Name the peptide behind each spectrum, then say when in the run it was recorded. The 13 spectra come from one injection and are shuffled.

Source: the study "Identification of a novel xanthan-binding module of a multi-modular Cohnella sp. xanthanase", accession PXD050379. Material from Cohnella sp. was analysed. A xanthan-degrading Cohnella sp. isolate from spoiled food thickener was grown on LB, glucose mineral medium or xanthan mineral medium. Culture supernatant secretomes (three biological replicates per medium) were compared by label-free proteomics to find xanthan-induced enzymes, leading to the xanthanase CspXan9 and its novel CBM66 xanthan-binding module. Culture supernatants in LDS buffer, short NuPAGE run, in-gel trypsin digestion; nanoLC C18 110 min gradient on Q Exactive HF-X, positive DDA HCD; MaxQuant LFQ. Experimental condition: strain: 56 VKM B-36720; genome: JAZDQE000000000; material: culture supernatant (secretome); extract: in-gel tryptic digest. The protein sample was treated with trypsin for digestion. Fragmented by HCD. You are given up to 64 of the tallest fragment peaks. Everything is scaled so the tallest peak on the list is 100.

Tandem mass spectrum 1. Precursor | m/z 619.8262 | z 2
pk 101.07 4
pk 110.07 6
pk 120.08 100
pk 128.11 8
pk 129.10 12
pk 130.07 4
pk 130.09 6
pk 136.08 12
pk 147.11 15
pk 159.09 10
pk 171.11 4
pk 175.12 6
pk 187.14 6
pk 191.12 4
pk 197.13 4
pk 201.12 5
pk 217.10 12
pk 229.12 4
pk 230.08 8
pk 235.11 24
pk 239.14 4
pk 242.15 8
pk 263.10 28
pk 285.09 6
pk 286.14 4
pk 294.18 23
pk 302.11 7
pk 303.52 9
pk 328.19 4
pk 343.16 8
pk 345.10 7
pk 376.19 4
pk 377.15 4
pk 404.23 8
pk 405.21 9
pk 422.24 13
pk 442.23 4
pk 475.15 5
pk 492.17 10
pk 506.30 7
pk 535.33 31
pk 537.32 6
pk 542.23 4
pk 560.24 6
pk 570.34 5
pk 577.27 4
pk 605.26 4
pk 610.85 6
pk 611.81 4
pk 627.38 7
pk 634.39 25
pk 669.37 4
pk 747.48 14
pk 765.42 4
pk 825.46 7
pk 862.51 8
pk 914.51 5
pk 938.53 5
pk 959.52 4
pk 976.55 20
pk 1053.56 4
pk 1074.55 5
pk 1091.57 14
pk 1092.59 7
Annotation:
147.11 → y1
294.18 → y2
422.24 → y3
535.33 → y4
634.39 → y5
747.48 → y6
862.51 → y7
976.55 → y8
1091.57 → y9
263.10 → b2
377.15 → b3
492.17 → b4
605.26 → b5
129.10 → y1-H2O
130.09 → y1-NH3
404.23 → y3-H2O
405.21 → y3-NH3
959.52 → y8-NH3
1074.55 → y9-NH3
475.15 → b4-NH3
235.11 → a2
201.12 → internal DL-CO
229.12 → internal DL
230.08 → internal DN
242.15 → internal LQ
328.19 → internal DLV
343.16 → internal NDL
345.10 → internal DND
442.23 → internal NDLV
101.07 → imm Q
120.08 → imm F
Best match: FDNDLVLQFK
P(correct): 99%
Recorded at 54.8 min

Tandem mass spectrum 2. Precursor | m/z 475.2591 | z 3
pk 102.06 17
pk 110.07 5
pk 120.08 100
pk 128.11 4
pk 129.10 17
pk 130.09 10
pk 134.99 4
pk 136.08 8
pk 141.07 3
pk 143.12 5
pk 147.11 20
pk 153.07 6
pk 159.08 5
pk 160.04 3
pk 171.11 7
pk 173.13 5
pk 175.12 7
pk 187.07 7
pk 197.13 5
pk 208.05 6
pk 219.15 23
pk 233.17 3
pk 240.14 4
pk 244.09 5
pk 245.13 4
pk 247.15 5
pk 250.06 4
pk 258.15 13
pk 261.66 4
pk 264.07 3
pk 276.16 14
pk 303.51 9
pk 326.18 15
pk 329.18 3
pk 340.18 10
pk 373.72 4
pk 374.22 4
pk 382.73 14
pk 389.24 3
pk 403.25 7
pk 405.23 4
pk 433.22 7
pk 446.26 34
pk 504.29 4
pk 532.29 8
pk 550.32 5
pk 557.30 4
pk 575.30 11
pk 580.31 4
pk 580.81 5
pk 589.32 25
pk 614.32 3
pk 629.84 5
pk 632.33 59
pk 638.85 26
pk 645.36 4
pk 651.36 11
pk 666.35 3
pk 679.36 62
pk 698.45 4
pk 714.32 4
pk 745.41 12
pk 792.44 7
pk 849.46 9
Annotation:
147.11 → y1
276.16 → y2
389.24 → y3
446.26 → y4
575.30 → y5
632.33 → y6
745.41 → y7
589.32 → y10++
638.85 → y11++
247.15 → b2
403.25 → b3
550.32 → b4
679.36 → b5
340.18 → b5++
792.44 → b6
849.46 → b7
129.10 → y1-H2O
130.09 → y1-NH3
258.15 → y2-H2O
557.30 → y5-H2O
614.32 → y6-H2O
580.31 → y10-H2O++
629.84 → y11-H2O++
219.15 → a2
651.36 → a5
143.12 → internal LG-CO
159.08 → internal GE-CO
171.11 → internal LG
187.07 → internal GE
244.09 → internal GEG
433.22 → internal RFE
532.29 → internal VRFE
102.06 → imm E
120.08 → imm F
580.81 → y10-H2O++ isotope
Best match: FVRFELGEGLEK
P(correct): 99%
Recorded at 49.8 min

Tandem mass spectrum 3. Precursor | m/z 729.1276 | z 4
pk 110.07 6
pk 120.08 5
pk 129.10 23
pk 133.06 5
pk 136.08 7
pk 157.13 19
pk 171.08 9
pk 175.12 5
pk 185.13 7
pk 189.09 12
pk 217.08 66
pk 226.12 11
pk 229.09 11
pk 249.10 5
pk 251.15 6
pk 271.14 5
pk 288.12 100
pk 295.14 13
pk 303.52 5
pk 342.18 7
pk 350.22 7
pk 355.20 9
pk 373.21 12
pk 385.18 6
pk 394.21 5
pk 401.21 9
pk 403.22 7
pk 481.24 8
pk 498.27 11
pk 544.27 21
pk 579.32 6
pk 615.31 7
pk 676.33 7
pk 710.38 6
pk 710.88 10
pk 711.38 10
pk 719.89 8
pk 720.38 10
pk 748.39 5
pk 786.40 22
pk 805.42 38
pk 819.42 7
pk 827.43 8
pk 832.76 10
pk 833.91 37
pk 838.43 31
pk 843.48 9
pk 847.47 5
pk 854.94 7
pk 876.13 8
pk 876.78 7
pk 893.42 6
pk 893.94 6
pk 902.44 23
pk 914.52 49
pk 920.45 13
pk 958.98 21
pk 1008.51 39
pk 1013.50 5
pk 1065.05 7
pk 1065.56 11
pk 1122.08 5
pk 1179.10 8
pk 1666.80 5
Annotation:
175.12 → y1
579.32 → y5
805.42 → y7
403.22 → y7++
920.45 → y8
481.24 → y12+++
1666.80 → y15
833.91 → y15++
902.44 → y16++
958.98 → y17++
1008.51 → y18++
1065.05 → y19++
710.38 → y19+++
1122.08 → y20++
748.39 → y20+++
1179.10 → y21++
786.40 → y21+++
819.42 → y22+++
838.43 → y23+++
876.13 → y24+++
217.08 → b2
288.12 → b3
401.21 → b4
394.21 → y7-H2O++
893.42 → y16-H2O++
893.94 → y16-NH3++
189.09 → a2
373.21 → a4
157.13 → internal AI-CO
185.13 → internal AI
226.12 → internal PGA
229.09 → internal NN
251.15 → internal LH
271.14 → internal GVN
342.18 → internal NNI
350.22 → internal VLH
385.18 → internal GVNN
110.07 → imm H
136.08 → imm Y
1065.56 → y19++ isotope
Best match: TDAIGVNNIVLHPGAYTEKDPEYGIAR
P(correct): 99%
Recorded at 49.8 min

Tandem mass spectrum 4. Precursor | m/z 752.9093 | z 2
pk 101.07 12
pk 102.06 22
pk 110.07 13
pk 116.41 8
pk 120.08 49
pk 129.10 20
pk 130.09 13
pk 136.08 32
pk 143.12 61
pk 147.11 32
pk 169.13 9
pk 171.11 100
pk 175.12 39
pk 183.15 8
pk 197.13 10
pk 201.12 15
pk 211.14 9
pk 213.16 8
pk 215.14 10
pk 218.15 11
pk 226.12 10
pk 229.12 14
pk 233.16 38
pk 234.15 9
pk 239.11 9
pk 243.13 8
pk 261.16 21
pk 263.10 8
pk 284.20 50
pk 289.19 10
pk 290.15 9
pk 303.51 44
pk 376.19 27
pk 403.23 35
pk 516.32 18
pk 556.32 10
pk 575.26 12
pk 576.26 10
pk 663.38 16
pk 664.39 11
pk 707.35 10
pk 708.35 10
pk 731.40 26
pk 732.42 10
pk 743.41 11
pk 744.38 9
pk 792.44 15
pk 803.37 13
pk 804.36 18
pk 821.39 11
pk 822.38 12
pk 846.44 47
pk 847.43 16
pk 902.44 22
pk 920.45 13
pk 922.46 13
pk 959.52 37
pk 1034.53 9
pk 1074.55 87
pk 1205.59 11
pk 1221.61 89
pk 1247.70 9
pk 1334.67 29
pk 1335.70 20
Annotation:
175.12 → y1
290.15 → y2
403.23 → y3
516.32 → y4
731.40 → y6
846.44 → y7
959.52 → y8
1074.55 → y9
1221.61 → y10
171.11 → b2
284.20 → b3
143.12 → a2
197.13 → internal TI-H2O
201.12 → internal DL-CO
213.16 → internal VL
215.14 → internal TI
229.12 → internal DL
233.16 → internal LF-CO
261.16 → internal LF
263.10 → internal FD
376.19 → internal LFD
120.08 → imm F
Best match: AVLFDLDNTILDR
P(correct): 99%
Recorded at 61.1 min

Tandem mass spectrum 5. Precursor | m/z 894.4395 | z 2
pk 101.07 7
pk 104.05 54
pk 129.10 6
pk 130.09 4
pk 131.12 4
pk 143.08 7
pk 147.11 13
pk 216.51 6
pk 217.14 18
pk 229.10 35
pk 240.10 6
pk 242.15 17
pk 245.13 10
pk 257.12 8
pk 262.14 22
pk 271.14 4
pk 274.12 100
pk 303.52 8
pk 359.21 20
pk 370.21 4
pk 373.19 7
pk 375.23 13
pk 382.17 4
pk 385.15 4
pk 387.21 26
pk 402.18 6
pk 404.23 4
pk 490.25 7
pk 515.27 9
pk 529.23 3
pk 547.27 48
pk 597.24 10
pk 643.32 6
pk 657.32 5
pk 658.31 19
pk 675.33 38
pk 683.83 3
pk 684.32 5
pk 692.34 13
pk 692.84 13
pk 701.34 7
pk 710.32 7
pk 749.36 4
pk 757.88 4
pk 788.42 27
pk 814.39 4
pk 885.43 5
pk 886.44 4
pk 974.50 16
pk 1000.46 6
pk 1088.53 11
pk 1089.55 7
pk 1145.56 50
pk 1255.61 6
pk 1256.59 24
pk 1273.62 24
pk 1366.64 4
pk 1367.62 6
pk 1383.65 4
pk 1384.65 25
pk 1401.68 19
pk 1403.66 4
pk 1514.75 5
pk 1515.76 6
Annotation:
147.11 → y1
262.14 → y2
375.23 → y3
490.25 → y4
547.27 → y5
675.33 → y6
788.42 → y7
974.50 → y8
1088.53 → y9
1145.56 → y10
1273.62 → y11
1401.68 → y12
701.34 → y12++
1514.75 → y13
757.88 → y13++
143.08 → b2
274.12 → b3
387.21 → b4
515.27 → b5
643.32 → b6
814.39 → b8
1000.46 → b9
129.10 → y1-H2O
130.09 → y1-NH3
657.32 → y6-H2O
658.31 → y6-NH3
1255.61 → y11-H2O
1256.59 → y11-NH3
1384.65 → y12-NH3
692.34 → y12-H2O++
692.84 → y12-NH3++
359.21 → a4
217.14 → internal MI-CO
242.15 → internal IQ
245.13 → internal MI
257.12 → internal QQ
370.21 → internal IQQ
373.19 → internal MIQ
101.07 → imm Q
104.05 → imm M
1515.76 → y13 isotope
Best match: AAMIQQGNWIQGDIDK
P(correct): 90%
Recorded at 49.8 min

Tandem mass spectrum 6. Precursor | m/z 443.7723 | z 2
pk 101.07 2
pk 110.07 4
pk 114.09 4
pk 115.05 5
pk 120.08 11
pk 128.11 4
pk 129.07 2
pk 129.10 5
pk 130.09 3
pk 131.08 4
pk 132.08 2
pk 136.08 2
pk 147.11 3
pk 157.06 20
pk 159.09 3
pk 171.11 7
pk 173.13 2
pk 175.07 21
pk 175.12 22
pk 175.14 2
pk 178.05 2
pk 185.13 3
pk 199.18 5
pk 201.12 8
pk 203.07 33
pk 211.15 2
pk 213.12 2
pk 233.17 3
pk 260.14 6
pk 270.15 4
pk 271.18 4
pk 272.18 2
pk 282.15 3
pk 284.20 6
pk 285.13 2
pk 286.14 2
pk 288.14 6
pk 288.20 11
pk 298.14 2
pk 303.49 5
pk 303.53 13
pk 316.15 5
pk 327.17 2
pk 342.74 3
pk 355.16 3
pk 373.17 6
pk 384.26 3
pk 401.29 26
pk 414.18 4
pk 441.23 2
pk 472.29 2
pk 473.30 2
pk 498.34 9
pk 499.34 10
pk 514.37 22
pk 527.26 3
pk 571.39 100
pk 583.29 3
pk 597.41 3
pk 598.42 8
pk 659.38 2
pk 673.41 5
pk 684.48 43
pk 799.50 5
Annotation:
175.12 → y1
288.20 → y2
401.29 → y3
514.37 → y4
571.39 → y5
684.48 → y6
342.74 → y6++
799.50 → y7
203.07 → b2
316.15 → b3
373.17 → b4
271.18 → y2-NH3
384.26 → y3-NH3
298.14 → b3-H2O
355.16 → b4-H2O
175.07 → a2
171.11 → internal LG
284.20 → internal LGL
Best match: SDLGLLLR
P(correct): 99%
Recorded at 53.4 min

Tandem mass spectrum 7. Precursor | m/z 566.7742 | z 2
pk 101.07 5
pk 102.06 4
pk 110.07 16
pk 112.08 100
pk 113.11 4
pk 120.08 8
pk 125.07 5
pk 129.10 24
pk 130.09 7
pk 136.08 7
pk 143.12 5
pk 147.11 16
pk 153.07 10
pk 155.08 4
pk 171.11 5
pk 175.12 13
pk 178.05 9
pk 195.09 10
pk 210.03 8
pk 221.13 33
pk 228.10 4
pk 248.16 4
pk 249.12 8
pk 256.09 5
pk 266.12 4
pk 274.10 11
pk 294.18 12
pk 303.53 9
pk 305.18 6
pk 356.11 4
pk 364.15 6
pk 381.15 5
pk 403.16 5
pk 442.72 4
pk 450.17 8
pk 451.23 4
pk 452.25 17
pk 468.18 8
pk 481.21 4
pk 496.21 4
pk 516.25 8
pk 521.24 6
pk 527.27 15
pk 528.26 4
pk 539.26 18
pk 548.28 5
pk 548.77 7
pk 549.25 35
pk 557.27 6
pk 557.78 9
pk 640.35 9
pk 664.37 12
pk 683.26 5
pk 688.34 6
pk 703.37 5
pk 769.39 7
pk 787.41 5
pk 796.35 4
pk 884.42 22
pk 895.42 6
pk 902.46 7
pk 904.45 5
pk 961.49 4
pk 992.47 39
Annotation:
175.12 → y1
527.27 → y4
640.35 → y5
769.39 → y6
884.42 → y7
442.72 → y7++
516.25 → y8++
249.12 → b2
364.15 → b3
221.13 → a2
101.07 → imm Q
102.06 → imm E
110.07 → imm H
120.08 → imm F
Best match: TFDEISHQR
P(correct): 99%
Recorded at 30.3 min

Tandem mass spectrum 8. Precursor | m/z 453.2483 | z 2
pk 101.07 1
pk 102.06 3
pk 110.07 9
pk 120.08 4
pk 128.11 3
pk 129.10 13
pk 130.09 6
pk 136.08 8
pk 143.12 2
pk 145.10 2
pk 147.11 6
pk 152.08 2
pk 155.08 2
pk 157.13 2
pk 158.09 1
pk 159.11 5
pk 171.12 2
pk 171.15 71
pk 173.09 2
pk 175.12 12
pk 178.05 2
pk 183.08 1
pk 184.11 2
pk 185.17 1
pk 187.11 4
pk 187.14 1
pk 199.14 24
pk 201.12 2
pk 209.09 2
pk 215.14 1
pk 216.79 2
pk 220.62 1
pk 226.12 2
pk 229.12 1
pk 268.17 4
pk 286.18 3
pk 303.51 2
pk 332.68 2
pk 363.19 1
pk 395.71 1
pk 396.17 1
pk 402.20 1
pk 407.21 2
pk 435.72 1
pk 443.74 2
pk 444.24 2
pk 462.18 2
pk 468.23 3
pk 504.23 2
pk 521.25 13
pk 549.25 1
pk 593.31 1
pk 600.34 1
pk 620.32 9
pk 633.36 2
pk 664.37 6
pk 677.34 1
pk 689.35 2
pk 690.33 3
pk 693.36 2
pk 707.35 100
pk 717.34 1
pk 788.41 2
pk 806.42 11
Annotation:
175.12 → y1
407.21 → y3
521.25 → y4
620.32 → y5
707.35 → y6
806.42 → y7
199.14 → b2
286.18 → b3
600.34 → b6
158.09 → y1-NH3
504.23 → y4-NH3
689.35 → y6-H2O
690.33 → y6-NH3
788.41 → y7-H2O
268.17 → b3-H2O
171.15 → a2
444.24 → parent-H2O++
159.11 → internal VS-CO
187.11 → internal VS
Best match: VVSVNTMR
P(correct): 99%
Recorded at 32.8 min

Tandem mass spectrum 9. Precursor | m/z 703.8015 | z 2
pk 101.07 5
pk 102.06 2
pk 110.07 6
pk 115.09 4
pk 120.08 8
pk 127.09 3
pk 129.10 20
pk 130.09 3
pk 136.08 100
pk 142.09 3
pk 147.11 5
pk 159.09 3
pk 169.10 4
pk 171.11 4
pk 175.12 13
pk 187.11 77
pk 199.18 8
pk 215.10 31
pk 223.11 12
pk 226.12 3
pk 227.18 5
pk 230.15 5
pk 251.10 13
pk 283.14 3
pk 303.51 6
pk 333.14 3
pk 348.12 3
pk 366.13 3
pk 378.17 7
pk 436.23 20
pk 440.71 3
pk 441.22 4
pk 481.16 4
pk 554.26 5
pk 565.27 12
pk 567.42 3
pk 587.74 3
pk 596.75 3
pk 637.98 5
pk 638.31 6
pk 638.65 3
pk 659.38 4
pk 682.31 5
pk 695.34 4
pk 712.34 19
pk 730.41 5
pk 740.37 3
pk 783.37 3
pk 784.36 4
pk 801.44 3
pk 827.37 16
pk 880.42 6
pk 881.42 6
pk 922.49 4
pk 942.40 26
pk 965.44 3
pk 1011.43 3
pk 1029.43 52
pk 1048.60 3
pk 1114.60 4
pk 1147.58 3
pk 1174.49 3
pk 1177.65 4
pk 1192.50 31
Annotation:
175.12 → y1
436.23 → y4
565.27 → y5
712.34 → y6
827.37 → y7
942.40 → y8
1029.43 → y9
1192.50 → y10
596.75 → y10++
215.10 → b2
378.17 → b3
1011.43 → y9-H2O
1174.49 → y10-H2O
587.74 → y10-H2O++
187.11 → a2
223.11 → internal YS-CO
251.10 → internal YS
348.12 → internal YSD-H2O
366.13 → internal YSD
481.16 → internal YSDD
102.06 → imm E
120.08 → imm F
136.08 → imm Y
Best match: DVYSDDFEGGFR
P(correct): 99%
Recorded at 48.6 min

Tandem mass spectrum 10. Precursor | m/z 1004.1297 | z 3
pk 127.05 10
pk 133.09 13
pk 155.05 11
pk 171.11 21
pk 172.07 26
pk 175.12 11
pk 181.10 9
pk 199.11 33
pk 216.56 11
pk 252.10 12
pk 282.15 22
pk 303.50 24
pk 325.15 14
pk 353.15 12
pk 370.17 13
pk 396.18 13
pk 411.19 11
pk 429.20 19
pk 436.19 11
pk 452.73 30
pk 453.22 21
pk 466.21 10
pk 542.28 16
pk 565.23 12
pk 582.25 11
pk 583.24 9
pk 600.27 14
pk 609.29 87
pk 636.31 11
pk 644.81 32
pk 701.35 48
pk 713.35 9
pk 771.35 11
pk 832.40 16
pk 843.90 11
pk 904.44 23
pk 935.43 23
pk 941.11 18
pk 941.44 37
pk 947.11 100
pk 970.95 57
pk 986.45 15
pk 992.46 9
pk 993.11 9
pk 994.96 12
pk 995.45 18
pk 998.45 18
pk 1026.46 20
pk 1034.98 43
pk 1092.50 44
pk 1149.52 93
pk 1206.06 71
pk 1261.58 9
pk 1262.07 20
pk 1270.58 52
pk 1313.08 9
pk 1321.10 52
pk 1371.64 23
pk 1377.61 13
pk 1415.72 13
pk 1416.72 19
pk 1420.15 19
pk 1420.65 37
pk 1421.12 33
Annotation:
175.12 → y1
396.18 → y6++
904.44 → y7
452.73 → y7++
609.29 → y10++
644.81 → y11++
701.35 → y12++
832.40 → y14++
970.95 → y17++
1034.98 → y18++
1092.50 → y19++
1149.52 → y20++
1206.06 → y21++
1270.58 → y22++
1321.10 → y23++
1371.64 → y24++
1420.15 → y25++
947.11 → y25+++
172.07 → b2
370.17 → b4
600.27 → b6
713.35 → b7
1026.46 → y18-NH3++
1261.58 → y22-H2O++
1262.07 → y22-NH3++
155.05 → b2-NH3
252.10 → b3-NH3
353.15 → b4-NH3
582.25 → b6-H2O
583.24 → b6-NH3
998.45 → parent-NH3+++
171.11 → internal LG
181.10 → internal PT-H2O
199.11 → internal PT
429.20 → internal PTTE
542.28 → internal PTTEL
1420.65 → y25++ isotope
Best match: GNPTTELNDQGGYFDLAPTDLGENC[+57.0215]RR
P(correct): 99%
Recorded at 52.2 min

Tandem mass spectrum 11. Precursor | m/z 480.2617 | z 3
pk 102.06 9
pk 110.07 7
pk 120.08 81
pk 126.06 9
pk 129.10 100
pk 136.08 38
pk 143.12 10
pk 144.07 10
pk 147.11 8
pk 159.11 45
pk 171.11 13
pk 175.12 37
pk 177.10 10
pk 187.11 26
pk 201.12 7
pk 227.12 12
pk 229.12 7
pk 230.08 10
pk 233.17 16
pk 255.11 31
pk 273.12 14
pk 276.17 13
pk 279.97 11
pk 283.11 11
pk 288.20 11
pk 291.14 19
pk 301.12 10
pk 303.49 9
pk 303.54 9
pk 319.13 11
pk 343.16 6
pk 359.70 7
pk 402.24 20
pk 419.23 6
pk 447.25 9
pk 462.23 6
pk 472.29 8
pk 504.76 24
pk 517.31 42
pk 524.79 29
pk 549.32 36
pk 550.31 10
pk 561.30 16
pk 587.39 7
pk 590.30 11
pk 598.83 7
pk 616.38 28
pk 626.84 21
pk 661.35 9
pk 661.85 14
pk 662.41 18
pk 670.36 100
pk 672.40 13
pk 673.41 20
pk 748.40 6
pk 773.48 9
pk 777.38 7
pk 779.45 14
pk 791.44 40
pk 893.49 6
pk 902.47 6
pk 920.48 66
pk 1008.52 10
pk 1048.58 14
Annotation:
175.12 → y1
288.20 → y2
549.32 → y4
791.44 → y6
920.48 → y7
1048.58 → y8
524.79 → y8++
626.84 → y10++
670.36 → y11++
187.11 → b2
777.38 → b7
902.47 → y7-H2O
661.35 → y11-H2O++
661.85 → y11-NH3++
159.11 → a2
276.17 → internal FK
462.23 → internal GFKE
102.06 → imm E
120.08 → imm F
Best match: VSGFKEELFNLR
P(correct): 99%
Recorded at 50.7 min

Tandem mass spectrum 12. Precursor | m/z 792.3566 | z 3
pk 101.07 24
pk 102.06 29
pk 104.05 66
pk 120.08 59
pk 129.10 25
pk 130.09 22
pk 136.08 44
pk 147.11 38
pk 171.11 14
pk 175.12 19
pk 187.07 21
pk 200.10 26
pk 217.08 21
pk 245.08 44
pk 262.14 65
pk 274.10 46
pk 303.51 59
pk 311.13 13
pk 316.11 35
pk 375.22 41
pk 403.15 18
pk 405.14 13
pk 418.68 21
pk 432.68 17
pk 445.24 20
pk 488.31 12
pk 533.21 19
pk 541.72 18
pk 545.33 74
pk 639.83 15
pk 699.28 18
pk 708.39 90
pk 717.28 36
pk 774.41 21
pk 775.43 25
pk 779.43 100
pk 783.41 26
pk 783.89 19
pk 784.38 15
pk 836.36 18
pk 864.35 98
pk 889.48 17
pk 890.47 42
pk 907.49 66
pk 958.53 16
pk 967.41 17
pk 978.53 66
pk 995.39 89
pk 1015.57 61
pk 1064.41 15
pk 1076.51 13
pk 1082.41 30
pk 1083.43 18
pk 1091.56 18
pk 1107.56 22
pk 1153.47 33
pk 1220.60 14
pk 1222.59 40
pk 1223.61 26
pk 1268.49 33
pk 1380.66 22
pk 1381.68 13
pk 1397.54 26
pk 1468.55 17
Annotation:
147.11 → y1
262.14 → y2
375.22 → y3
488.31 → y4
545.33 → y5
708.39 → y6
779.43 → y7
907.49 → y8
978.53 → y9
1107.56 → y10
1222.59 → y11
1380.66 → y13
217.08 → b2
717.28 → b6
864.35 → b7
432.68 → b7++
995.39 → b8
1082.41 → b9
541.72 → b9++
1153.47 → b10
1268.49 → b11
1397.54 → b12
699.28 → b12++
1468.55 → b13
129.10 → y1-H2O
130.09 → y1-NH3
889.48 → y8-H2O
890.47 → y8-NH3
445.24 → y8-H2O++
1064.41 → b9-H2O
533.21 → b9-NH3++
836.36 → a7
171.11 → internal GL
187.07 → internal AD
200.10 → internal AQ
245.08 → internal DE
274.10 → internal SAD
316.11 → internal ADE
405.14 → internal MSAD
101.07 → imm Q
102.06 → imm E
104.05 → imm M
120.08 → imm F
136.08 → imm Y
Best match: DTDRDNFMSADEAQAYGLIDK
P(correct): 99%
Recorded at 52.5 min

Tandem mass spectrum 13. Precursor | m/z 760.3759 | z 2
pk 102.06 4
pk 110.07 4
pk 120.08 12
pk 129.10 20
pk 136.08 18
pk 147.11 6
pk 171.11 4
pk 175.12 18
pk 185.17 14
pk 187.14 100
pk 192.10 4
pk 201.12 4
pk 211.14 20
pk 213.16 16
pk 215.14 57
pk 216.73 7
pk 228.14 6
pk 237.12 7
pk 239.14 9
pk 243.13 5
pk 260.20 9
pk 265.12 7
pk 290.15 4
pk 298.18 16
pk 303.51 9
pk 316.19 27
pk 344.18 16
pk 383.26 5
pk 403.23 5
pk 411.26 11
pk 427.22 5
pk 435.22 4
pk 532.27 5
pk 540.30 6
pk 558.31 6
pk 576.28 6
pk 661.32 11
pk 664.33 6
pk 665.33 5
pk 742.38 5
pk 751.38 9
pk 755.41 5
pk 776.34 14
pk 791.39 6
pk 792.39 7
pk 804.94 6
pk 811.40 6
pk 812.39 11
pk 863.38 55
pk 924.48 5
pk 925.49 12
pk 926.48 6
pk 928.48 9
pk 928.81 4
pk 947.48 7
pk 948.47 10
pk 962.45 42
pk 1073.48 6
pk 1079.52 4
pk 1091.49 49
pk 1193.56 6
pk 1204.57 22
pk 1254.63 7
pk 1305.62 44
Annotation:
175.12 → y1
290.15 → y2
403.23 → y3
532.27 → y4
661.32 → y5
776.34 → y6
863.38 → y7
962.45 → y8
1091.49 → y9
1204.57 → y10
1305.62 → y11
215.14 → b2
316.19 → b3
558.31 → b5
1073.48 → y9-H2O
298.18 → b3-H2O
411.26 → b4-H2O
540.30 → b5-H2O
187.14 → a2
243.13 → internal LE
344.18 → internal TLE
102.06 → imm E
Best match: TITLEVSDEELDR
P(correct): 90%
Recorded at 48.9 min